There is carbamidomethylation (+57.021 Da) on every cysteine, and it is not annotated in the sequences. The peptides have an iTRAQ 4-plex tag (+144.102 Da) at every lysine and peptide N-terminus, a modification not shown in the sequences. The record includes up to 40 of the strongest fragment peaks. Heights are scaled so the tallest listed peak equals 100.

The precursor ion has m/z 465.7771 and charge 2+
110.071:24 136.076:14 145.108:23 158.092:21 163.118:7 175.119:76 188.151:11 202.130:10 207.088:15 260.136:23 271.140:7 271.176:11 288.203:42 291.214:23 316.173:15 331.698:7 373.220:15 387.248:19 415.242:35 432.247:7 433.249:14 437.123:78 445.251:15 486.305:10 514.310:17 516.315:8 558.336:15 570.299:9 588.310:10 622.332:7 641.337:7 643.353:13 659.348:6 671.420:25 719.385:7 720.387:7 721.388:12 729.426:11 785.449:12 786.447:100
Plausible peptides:
* DIVNGLR	about even, 50%
* DLIAQAR	less likely, 10%
The evidence is split between these peptides.
Precursor neutral mass: 929.540 Da
Peak labels (first sequence):
* 175.119 = y1
* 288.203 = y2
* 558.336 = y5
* 671.420 = y6
* 260.136 = b1
* 373.220 = b2
* 643.353 = b5
* 158.092 = y1-NH3
* 271.176 = y2-NH3
* 271.140 = VNG internal
* 145.108 = whole tag

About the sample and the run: The sample analysed here came from Mus musculus. Experimental condition: material: sperm; itraq mix: Cmtm4 knockout and wild type. The digesting enzyme was trypsin. The spectra were recorded on Q Exactive.